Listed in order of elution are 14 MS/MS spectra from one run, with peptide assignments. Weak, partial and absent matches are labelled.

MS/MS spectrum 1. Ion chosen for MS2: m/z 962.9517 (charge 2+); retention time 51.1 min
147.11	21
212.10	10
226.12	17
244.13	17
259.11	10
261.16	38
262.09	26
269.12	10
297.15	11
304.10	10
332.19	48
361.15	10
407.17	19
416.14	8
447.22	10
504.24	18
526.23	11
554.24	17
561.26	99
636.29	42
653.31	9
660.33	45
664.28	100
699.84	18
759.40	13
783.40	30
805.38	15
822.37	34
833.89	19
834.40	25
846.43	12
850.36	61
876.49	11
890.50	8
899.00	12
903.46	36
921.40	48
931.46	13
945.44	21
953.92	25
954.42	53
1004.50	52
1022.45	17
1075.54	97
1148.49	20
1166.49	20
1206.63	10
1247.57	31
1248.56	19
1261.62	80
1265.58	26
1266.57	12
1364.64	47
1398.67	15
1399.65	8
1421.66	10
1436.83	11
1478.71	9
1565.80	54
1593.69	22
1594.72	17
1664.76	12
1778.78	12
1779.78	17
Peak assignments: y1 +K (147.11), y2 +N (261.16), y3 +A (332.19), y4 +D (447.22), y5 +G (504.24), y6 +G (561.26), y7 +V (660.33), y8 +V (759.40), y9 +S (846.43), y10 +G (903.46), y11 +T (1004.50), y12 +A (1075.54), y13 +W (1261.62), y14 +H (1398.67), y14(2+) (699.84), y16(2+) +PN (805.38), y17(2+) +G (833.89), b2 +FE[Dehydrated] (259.11), b6 (664.28), b7 +W (850.36), b8 +A (921.40), b9 +T (1022.45), b11 +GS (1166.49), b12 +V (1265.58), b13 +V (1364.64), b14 +G (1421.66), b15 +G (1478.71), b16 +D (1593.69), b17 +A (1664.76), b18 +N (1778.78), y2-NH3 (244.13), b11-H2O (1148.49), b12-H2O (1247.57), b12-NH3 (1248.56), a6 (636.29), a7 (822.37), PN internal (212.10), GPN internal (269.12), y17(2+)+i (834.40), b18+i (1779.78)
First choice: FE[Dehydrated]GPNHWATGSVVGGDANK
Confidence: strong, 90%
Close rivals: none close

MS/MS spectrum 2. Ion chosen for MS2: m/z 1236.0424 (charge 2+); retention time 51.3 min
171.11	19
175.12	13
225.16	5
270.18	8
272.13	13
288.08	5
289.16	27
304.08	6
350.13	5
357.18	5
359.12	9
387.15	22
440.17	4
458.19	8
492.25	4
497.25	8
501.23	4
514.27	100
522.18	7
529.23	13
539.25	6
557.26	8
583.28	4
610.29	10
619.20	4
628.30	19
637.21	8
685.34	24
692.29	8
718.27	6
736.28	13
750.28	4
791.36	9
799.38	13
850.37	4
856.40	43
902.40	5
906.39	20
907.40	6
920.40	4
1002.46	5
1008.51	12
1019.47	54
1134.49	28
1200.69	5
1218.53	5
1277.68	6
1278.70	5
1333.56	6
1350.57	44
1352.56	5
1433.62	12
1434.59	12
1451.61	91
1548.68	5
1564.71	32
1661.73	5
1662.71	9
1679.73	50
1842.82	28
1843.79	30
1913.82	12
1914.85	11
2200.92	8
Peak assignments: y1 +R (175.12), y2 +N (289.16), y4 +PQ (514.27), y6 +GN (685.34), y7 +N (799.38), y8 +G (856.40), y10 +DY (1134.49), y12 +DT (1350.57), y14 +IT (1564.71), y15 +D (1679.73), y17 +AY (1913.82), y20 +GDD (2200.92), b2 +AV (171.11), b3 +V (270.18), b6 +GDD (557.26), b7 +A (628.30), b8 +Y (791.36), b9 +D (906.39), b10 +I (1019.47), b14 (1451.61), y4-NH3 (497.25), y12-NH3 (1333.56), y13-NH3 (1434.59), y15-H2O (1661.73), y15-NH3 (1662.71), b6-H2O (539.25), b7-H2O (610.29), b14-H2O (1433.62), VGD internal (272.13), GDD internal (288.08), DAY internal (350.13), GDDA internal (359.12), VGDD internal (387.15)
First choice: AVVGDDAYDITDTDYGNGNPQNR picked at isotope +1
Confidence: very strong, 99%
Close rivals: none close

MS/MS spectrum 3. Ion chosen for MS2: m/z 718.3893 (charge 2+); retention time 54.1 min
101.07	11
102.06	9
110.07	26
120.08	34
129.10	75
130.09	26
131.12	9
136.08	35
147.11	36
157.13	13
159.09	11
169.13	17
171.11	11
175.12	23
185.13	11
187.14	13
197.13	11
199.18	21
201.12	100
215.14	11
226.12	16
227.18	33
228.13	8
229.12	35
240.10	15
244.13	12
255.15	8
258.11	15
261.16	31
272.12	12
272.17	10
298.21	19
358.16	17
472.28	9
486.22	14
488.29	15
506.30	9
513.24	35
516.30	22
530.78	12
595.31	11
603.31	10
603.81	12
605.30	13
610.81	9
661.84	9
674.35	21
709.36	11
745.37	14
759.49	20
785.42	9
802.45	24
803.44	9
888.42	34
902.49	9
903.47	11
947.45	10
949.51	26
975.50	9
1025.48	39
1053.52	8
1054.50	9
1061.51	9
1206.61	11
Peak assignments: y1 +R (175.12), y2 +P (272.17), y4 +LM (516.30), y6 +ND (745.37), y7 +E[Methyl] (888.42), y8 +H (1025.48), y8(2+) (513.24), y10(2+) +AL (605.30), y11(2+) +L (661.84), b2 +LL (227.18), b3 +A (298.21), y2-NH3 (255.15), b8-H2O (902.49), b8-NH3 (903.47), a2 (199.18), E[Methyl]NDL internal (486.22), immonium H (110.07)
First choice: LLALHE[Methyl]NDLMPR
Confidence: strong, 90%
Close rivals: none close

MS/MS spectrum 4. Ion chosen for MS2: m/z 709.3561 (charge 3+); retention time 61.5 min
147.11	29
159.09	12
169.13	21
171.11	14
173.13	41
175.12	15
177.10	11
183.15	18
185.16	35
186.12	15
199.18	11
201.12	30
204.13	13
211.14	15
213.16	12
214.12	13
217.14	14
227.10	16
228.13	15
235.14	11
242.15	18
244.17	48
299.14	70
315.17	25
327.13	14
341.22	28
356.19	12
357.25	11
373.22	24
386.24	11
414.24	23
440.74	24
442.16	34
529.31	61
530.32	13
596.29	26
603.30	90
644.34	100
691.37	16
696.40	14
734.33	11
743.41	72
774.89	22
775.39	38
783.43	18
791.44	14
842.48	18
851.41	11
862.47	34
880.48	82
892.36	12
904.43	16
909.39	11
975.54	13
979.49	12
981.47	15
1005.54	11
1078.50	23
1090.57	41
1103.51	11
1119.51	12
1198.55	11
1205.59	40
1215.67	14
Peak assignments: y1 +R (175.12), y3 +PT (373.22), y5 +GV (529.31), y6 +D (644.34), y7 +V (743.41), y9 +YV (1005.54), y11 +PL (1215.67), b9 (909.39), y3-NH3 (356.19), y4-NH3(2+) (228.13), b9-NH3 (892.36), a2 (177.10)
First choice: GFNSFGNNAPLYVVDGVPTR picked at isotope +2
Confidence: strong, 90%
Close rivals: none close

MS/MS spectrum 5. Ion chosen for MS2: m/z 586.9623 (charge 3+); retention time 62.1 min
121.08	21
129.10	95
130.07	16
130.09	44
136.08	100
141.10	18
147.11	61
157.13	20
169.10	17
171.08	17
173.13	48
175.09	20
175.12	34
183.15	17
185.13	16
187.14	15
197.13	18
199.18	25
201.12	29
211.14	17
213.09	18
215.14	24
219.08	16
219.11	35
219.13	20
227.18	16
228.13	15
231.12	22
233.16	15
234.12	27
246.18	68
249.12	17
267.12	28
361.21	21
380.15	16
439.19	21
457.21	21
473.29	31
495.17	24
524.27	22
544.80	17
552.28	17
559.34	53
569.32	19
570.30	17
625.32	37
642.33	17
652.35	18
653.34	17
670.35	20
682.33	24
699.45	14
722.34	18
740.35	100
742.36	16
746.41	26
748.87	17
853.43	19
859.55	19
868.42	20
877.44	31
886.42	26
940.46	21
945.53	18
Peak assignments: y1 +K (147.11), y2 +V (246.18), y3 +D (361.21), y4 +Y (524.27), y5 +T (625.32), y6 +D (740.35), y7 +L (853.43), y8 +S (940.46), y11(2+) +LTE (642.33), y1-H2O (129.10), y1-NH3 (130.09), y6-H2O (722.34), b4-NH3 (457.21), b5-NH3 (570.30), b6-H2O (670.35), b8-H2O (886.42), DTY internal (380.15), DTYD internal (495.17), immonium Y (136.08)
First choice: QPFTLTESLDTYDVK picked at isotope +2
Confidence: very strong, 99%
Close rivals: none close

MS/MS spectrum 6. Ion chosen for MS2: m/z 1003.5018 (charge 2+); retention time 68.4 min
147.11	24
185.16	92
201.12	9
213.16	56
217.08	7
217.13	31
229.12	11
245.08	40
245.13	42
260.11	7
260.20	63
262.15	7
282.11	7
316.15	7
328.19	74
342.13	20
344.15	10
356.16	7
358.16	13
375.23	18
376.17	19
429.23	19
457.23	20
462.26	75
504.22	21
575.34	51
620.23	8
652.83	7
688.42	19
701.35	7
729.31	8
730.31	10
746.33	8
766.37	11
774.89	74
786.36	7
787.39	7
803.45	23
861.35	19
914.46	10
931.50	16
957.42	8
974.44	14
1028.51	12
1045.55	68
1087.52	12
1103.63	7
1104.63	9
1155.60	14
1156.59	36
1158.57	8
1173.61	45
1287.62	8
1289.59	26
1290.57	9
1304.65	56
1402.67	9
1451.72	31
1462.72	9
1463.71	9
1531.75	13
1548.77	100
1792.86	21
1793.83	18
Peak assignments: y1 +K (147.11), y2 +L (260.20), y3 +D (375.23), y4 +S (462.26), y5 +I (575.34), y6 +I (688.42), y7 +D (803.45), y8 +Q (931.50), y9 +N (1045.55), y10 +Q (1173.61), y11 +M (1304.65), y11(2+) (652.83), y12 +F (1451.72), y13 +P (1548.77), y13(2+) (774.89), y15 +DE (1792.86), b2 +VI (213.16), b3 +D (328.19), b4 +E (457.23), b6 +PF (701.35), y9-NH3 (1028.51), y10-H2O (1155.60), y10-NH3 (1156.59), y11-NH3 (1287.62), y13-NH3 (1531.75), y13-NH3(2+) (766.37), a2 (185.16), a4 (429.23), IS internal (201.12), DE-CO internal (217.08), PF-CO internal (217.13), ID internal (229.12), DE internal (245.08), PF internal (245.13), MQ internal (260.11), ISD internal (316.15), DEP internal (342.13), IDE internal (358.16), PFM internal (376.17), PFMQ internal (504.22), PFMQNQ internal (746.33)
First choice: VIDEPFMQNQDIISDLK picked at isotope +1
Confidence: very strong, 99%
Close rivals: none close

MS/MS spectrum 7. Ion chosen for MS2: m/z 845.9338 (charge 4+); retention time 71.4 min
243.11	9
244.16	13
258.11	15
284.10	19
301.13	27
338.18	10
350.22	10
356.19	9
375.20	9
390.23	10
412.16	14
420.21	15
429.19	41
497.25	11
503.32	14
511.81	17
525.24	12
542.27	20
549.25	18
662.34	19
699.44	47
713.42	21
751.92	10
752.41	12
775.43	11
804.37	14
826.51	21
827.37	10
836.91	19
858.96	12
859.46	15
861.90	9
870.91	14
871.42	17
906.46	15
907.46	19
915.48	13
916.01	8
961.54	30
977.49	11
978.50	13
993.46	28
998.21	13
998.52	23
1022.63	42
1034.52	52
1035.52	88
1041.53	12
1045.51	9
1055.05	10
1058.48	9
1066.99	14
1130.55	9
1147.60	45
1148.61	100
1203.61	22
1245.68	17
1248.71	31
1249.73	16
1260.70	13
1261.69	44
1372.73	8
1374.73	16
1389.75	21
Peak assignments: -
First choice: unidentified

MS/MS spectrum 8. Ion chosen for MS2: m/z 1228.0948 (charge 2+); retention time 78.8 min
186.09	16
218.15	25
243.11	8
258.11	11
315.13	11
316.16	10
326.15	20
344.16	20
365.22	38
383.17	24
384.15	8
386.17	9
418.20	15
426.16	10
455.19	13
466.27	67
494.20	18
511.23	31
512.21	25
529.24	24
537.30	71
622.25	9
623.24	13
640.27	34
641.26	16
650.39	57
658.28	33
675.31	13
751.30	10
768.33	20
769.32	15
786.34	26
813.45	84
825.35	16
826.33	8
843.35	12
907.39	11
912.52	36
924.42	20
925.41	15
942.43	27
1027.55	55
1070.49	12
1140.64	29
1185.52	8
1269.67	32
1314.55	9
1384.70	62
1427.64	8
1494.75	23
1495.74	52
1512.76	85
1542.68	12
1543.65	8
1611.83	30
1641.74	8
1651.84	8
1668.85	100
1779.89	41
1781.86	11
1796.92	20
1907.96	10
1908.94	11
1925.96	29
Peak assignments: y2 +AK (218.15), y3 +F (365.22), y4 +T (466.27), y5 +A (537.30), y6 +L (650.39), y7 +Y (813.45), y8 +V (912.52), y9 +D (1027.55), y10 +I (1140.64), y11 +E (1269.67), y12 +D (1384.70), y13 +Q (1512.76), y14 +V (1611.83), y15 +G (1668.85), y16 +Q (1796.92), y17 +E (1925.96), b5 (344.16), b7 +GQ (529.24), b8 +E (658.28), b9 +Q (786.34), b10 +G (843.35), b11 +V (942.43), b12 +Q (1070.49), b13 +D (1185.52), b14 +E (1314.55), b15 +I (1427.64), b16 +D (1542.68), b17 +V (1641.74), y13-H2O (1494.75), y13-NH3 (1495.74), y15-NH3 (1651.84), y16-NH3 (1779.89), y17-NH3 (1908.94), b5-H2O (326.15), b6-H2O (383.17), b7-H2O (511.23), b7-NH3 (512.21), b8-H2O (640.27), b8-NH3 (641.26), b9-H2O (768.33), b9-NH3 (769.32), b10-H2O (825.35), b10-NH3 (826.33), b11-H2O (924.42), b11-NH3 (925.41), a5 (316.16), GQ internal (186.09), GGGA internal (243.11), QE internal (258.11), GQE internal (315.13), QEQ internal (386.17)
First choice: TGGGAGQEQGVQDEIDVYLATFAK picked at isotope +1
Confidence: very strong, 99%
Close rivals: none close

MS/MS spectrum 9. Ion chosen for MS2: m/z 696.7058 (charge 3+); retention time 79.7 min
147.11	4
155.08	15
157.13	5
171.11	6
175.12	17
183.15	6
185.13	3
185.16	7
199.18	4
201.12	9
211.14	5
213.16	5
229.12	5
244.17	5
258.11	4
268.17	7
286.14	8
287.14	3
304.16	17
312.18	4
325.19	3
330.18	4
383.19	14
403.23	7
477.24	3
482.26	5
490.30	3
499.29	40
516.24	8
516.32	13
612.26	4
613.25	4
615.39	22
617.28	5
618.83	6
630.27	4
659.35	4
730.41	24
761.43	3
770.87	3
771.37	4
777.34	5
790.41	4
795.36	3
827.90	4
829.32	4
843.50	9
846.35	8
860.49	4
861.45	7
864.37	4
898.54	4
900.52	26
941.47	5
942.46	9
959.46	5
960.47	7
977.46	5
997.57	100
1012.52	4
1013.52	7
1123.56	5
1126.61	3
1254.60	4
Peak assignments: y1 +R (175.12), y2 +E (304.16), y3 +V (403.23), y4 +I (516.32), y5 +V (615.39), y6 +D (730.41), y7 +L (843.50), y8 +G (900.52), y9 +P (997.57), y9(2+) (499.29), b4 (477.24), b7 +GNE (777.34), b8 +S (864.37), b9 +L (977.46), y2-NH3 (287.14), y16-H2O(2+) (861.45), b3-H2O (330.18), b5-H2O (516.24), PG internal (155.08), GL internal (171.11), IP-CO internal (183.15), VI-CO internal (185.16), SL internal (201.12), IP internal (211.14), VI internal (213.16), LD internal (229.12), IPG internal (268.17), GLD internal (286.14), PGLD internal (383.19), PGLDV internal (482.26)
First choice: FSLEGNESLIPGLDVIVER picked at isotope +1
Confidence: very strong, 99%
Close rivals: none close

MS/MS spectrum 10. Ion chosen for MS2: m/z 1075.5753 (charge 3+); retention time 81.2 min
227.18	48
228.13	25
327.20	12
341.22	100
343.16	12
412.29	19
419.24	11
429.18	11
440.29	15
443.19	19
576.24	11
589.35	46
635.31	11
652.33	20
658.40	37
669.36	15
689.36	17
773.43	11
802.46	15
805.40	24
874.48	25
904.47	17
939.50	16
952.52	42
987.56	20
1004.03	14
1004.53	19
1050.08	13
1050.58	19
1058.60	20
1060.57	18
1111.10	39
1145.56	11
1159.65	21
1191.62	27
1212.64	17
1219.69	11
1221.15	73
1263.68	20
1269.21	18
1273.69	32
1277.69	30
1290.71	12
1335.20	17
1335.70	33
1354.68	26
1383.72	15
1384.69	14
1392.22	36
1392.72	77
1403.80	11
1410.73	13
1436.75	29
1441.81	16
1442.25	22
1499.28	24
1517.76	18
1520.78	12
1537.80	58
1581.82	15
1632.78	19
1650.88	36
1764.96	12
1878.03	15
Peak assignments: y5 (658.40), y6 +D (773.43), y7 +T (874.48), y8 +L (987.56), y9 +A (1058.60), y10 +T (1159.65), y11 +N (1273.69), y12 +Y (1436.75), y13 +T (1537.80), y14 +L (1650.88), y16 +NL (1878.03), y16(2+) (939.50), y17(2+) +E (1004.03), y18(2+) +L (1060.57), y19(2+) +T (1111.10), y21(2+) +GY (1221.15), y22(2+) +L (1277.69), y23(2+) +D (1335.20), y24(2+) +N (1392.22), b2 +IL (227.18), b3 +N (341.22), b4 +V (440.29), b6 +ND (669.36), y13-NH3 (1520.78), y21-NH3(2+) (1212.64), y24-NH3(2+) (1383.72), b6-NH3 (652.33), a4 (412.29), LN internal (228.13), LNV internal (327.20), NDL internal (343.16), NVND internal (443.19), y17(2+)+i (1004.53), y23(2+)+i (1335.70), y24(2+)+i (1392.72)
First choice: ILNVNDLGYTLENLLTYNTALTDRQNLK picked at isotope +2
Confidence: very strong, 99%
Close rivals: none close

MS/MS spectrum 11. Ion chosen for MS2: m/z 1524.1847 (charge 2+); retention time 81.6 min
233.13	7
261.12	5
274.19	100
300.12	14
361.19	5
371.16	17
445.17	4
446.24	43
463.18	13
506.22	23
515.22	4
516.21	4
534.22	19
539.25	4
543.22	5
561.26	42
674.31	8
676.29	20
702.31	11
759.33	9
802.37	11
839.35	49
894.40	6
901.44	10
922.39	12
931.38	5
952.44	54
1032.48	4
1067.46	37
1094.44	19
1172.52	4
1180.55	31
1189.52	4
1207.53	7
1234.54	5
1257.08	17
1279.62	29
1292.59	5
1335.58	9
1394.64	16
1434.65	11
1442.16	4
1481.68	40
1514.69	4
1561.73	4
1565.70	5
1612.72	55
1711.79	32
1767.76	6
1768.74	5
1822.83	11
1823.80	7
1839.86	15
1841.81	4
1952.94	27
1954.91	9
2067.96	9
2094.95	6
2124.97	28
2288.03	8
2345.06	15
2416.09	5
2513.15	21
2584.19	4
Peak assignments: y2 +VR (274.19), y4 +GD (446.24), y5 +D (561.26), y6 +D (676.29), y7 +Y (839.35), y8 +I (952.44), y9 +D (1067.46), y10 +L (1180.55), y11 +V (1279.62), y12 +D (1394.64), y13 +S (1481.68), y14 +M (1612.72), y15 +V (1711.79), y16 +Q (1839.86), y17 +L (1952.94), y18 +D (2067.96), y19 +G (2124.97), y20 +Y (2288.03), y21 +G (2345.06), y22 +A (2416.09), y23 +P (2513.15), y23(2+) (1257.08), y24 +A (2584.19), y24(2+) (1292.59), y27(2+) +PSD (1442.16), b2 +YP (261.12), b4 +SD (463.18), b5 +A (534.22), b7 +PA (702.31), b8 +G (759.33), b9 +Y (922.39), b11 +GD (1094.44), b12 +L (1207.53), b13 +Q (1335.58), b14 +V (1434.65), b15 +M (1565.70), b17 +SD (1767.76), b20 +VLD (2094.95), y16-NH3 (1822.83), b4-H2O (445.17), b5-H2O (516.21), b12-H2O (1189.52), a2 (233.13), a5 (506.22), a7 (674.31), a9 (894.40), parent-H2O(2+) (1514.69), PSD internal (300.12), PSDA internal (371.16), PSDAPA internal (539.25)
First choice: YPSDAPAGYGDLQVMSDVLDIYDDGDVR picked at isotope +1
Confidence: very strong, 99%
Close rivals: none close

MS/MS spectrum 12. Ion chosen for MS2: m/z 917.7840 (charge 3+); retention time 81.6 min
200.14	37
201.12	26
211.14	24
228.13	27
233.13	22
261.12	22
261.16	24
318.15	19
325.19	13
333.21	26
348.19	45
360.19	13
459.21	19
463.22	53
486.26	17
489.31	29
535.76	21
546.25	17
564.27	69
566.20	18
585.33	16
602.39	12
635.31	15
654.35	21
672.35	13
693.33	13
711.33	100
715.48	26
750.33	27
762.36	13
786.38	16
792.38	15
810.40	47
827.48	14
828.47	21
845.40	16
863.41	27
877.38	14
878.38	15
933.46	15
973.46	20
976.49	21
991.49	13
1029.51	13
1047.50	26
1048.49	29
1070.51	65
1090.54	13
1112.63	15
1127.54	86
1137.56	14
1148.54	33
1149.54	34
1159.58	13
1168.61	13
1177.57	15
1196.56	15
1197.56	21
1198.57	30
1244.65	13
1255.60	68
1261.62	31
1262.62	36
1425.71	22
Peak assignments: y2 +NK (261.16), y4 +N[Deamidated]S (463.22), y6 +FT (711.33), y7 +V (810.40), y8 +Y (973.46), y9 +P (1070.51), y9(2+) (535.76), y10 +G (1127.54), y11 +A (1198.57), y12 +G (1255.60), y14 +GL (1425.71), b3 +AIY (348.19), b5 +TD (564.27), b6 +A (635.31), b7 +D (750.33), b8 +L (863.41), b9 +L (976.49), b10 +N (1090.54), b11 +S (1177.57), y6-H2O (693.33), y7-H2O (792.38), y19-H2O(2+) (991.49), b5-H2O (546.25), b8-H2O (845.40), b11-H2O (1159.58), LN-CO internal (200.14), LN internal (228.13), PY-CO internal (233.13), PY internal (261.12), GPY internal (318.15), PYV internal (360.19)
First choice: AIYTDADLLNSFGLGAGPYVFTN[Deamidated]SNK picked at isotope +2
Confidence: moderate, 65%
Close rivals: AIYTDADLLNSFGLGAGPYVFTNSN[Deamidated]K picked at isotope +2, very weak, 10%; something unlisted, very weak, 25%

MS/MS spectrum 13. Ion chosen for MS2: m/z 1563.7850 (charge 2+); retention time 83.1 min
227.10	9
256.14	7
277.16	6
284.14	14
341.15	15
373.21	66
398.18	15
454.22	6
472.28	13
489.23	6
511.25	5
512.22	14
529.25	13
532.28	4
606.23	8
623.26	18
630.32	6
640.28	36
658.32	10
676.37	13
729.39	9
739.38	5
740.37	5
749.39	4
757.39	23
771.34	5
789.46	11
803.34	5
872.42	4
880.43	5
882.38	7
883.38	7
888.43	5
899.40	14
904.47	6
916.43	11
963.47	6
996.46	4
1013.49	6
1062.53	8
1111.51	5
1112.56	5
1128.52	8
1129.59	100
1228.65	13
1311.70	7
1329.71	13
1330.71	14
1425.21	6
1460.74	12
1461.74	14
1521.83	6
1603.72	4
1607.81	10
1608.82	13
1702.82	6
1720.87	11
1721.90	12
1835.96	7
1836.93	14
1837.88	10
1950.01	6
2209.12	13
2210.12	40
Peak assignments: y3 +PEK (373.21), y4 +V (472.28), y6 +GF (676.37), y7 +L (789.46), y8 +D (904.47), y10 +PQ (1129.59), y11 +V (1228.65), y12 +T (1329.71), y13 +M (1460.74), y14 +F (1607.81), y15 +L (1720.87), y19 (2209.12), b2 +IY (277.16), b7 (916.43), b8 +P (1013.49), y10-NH3 (1112.56), y12-H2O (1311.70), b6-NH3 (771.34), b7-NH3 (899.40), b8-NH3 (996.46), a7 (888.43), PE internal (227.10), PW-CO internal (256.14), PW internal (284.14), PQD internal (341.15), PWN internal (398.18), PYLD internal (489.23), PQDLG internal (511.25), PWNN internal (512.22), PWNNQ internal (640.28), PQDLGF internal (658.32), PYLDLF internal (749.39), y12+i (1330.71), y13+i (1461.74), y14+i (1608.82), y19+i (2210.12)
First choice: IYPWNNQPYLDLFMTVPQDLGFVPEK picked at isotope +2
Confidence: very strong, 99%
Close rivals: none close

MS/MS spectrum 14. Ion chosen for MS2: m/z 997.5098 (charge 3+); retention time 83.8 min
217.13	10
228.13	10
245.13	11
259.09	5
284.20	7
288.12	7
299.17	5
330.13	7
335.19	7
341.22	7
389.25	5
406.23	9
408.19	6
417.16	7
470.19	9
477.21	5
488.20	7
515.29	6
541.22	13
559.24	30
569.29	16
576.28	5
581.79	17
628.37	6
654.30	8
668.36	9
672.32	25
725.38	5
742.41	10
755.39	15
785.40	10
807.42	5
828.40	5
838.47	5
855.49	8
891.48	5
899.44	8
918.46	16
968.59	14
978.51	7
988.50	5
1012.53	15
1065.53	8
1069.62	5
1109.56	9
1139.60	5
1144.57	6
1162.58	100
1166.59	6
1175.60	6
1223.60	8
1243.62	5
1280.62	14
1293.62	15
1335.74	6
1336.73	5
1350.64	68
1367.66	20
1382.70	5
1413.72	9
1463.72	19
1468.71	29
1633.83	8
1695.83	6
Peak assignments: y3 +STK (335.19), y4 +A (406.23), y5 +Y (569.29), y6 +V (668.36), y7 +S (755.39), y8 +Y (918.46), y9 +F (1065.53), y10 +P (1162.58), y10(2+) (581.79), y11 +M (1293.62), y12 +G (1350.64), y13 +I (1463.72), y15 +GL (1633.83), b3 +SAE (288.12), b4 +E (417.16), b5 +A (488.20), b6 +A (559.24), b7 +I (672.32), b8 +L (785.40), b9 +N (899.44), b10 +I (1012.53), b13 +SSG (1243.62), b15 +LG (1413.72), y10-H2O (1144.57), b5-H2O (470.19), b6-H2O (541.22), b7-H2O (654.30), PF-CO internal (217.13), LN internal (228.13), PF internal (245.13), EE internal (259.09), LGL internal (284.20), AEE internal (330.13), ILN internal (341.22), PFY internal (408.19)
First choice: SAEEAAILNISSGLGLIGMPFYSVYASTK picked at isotope +1
Confidence: very strong, 99%
Close rivals: none close

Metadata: The biological material was derived from Maribacter sp. MAR_2009_72. The sample: strain: MAR_2009_72 (DSM 29384); material: cells; medium: HaHa_100V with 0.3 g/L casamino acids; treatment: galactose; dose: 2 g/L; time: harvest at OD600 0.25. The proteins were cleaved with trypsin. Spectra from Q Exactive HF, fragmentation method HCD.